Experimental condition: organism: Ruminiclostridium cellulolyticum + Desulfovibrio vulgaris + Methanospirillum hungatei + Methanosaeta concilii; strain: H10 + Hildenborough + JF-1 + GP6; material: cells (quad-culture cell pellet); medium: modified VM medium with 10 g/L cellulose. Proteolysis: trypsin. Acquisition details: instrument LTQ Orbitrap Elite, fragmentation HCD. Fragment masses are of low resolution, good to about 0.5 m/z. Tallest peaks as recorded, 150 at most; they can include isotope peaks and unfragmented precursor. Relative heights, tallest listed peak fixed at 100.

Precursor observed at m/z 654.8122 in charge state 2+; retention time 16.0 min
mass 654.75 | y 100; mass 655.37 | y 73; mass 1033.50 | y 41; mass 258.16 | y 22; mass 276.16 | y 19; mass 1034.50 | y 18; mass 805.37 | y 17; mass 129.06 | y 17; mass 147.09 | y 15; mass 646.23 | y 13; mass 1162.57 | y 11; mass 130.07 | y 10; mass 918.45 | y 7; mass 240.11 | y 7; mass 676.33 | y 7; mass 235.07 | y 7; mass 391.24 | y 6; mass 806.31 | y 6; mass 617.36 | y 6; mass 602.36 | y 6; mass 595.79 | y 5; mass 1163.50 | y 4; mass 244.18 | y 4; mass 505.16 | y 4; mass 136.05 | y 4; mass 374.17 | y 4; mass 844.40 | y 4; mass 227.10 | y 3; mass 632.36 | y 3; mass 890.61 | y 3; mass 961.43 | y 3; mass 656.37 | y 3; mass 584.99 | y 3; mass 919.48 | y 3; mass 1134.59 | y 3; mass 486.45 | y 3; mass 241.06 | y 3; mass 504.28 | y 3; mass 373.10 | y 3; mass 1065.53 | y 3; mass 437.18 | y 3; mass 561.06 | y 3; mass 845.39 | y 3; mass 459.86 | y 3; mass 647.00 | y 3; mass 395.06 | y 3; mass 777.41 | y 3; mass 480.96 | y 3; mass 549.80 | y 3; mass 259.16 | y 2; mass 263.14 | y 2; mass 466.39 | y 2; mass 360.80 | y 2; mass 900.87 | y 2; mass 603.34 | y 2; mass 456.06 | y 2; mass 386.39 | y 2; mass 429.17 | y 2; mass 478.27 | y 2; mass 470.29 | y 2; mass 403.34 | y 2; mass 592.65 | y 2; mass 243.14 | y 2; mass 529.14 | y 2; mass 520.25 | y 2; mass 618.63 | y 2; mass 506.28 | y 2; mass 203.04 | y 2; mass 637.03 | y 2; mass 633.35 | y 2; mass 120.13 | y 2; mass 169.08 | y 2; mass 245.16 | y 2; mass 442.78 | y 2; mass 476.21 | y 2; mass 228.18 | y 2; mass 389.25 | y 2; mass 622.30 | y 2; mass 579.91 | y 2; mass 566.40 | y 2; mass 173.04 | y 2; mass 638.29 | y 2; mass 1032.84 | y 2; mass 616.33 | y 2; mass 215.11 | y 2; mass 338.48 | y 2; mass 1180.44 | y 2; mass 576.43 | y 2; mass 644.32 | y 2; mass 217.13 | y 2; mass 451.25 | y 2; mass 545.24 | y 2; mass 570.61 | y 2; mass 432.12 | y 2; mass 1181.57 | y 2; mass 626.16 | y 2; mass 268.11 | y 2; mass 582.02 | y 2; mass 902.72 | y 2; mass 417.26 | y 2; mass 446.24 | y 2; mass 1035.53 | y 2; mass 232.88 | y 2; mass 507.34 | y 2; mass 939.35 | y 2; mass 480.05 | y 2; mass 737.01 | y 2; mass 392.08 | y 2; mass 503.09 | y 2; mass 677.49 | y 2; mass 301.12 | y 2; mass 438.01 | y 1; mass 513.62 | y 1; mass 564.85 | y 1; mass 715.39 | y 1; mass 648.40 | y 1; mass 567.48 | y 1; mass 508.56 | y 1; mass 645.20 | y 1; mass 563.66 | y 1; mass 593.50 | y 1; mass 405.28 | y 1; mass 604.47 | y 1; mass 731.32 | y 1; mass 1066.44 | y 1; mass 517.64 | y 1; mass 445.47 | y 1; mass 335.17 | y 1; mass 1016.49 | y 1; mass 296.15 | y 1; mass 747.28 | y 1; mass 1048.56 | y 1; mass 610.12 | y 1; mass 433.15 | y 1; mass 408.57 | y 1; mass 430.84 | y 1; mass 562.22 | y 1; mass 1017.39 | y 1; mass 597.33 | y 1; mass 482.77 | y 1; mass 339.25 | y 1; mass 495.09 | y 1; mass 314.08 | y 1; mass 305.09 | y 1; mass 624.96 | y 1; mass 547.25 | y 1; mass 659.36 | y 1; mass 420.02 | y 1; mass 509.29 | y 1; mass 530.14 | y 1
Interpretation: SRFNGNELDEK - 99%
Molecular formula: C54H85N17O21; Matched intensity: 33%; Backbone bonds with an ion: 6 of 10; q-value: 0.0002; Order not shown by the fragments: S1-R2, F3-N4, G5-N6, L8-D9
Assignments: imm. F 120.13, y(1)-18 129.06, y(1) 147.09, b(2)-17 227.10, b(2) 244.18, y(2)-18 258.16, y(2) 276.16, y(4) 504.28, b(4) 505.16, b(5)-17 545.24, y(10)-18^2 602.36, y(5)-17 616.33, prec-18^2 646.23, b(6) 676.33, b(6) isotope 677.49, b(7) 805.37, b(7) isotope 806.31, b(9)-17 1016.49, b(9) 1033.50, b(9) isotope 1034.50, y(9) 1065.53, y(9) isotope 1066.44, b(10) 1162.57, b(10) isotope 1163.50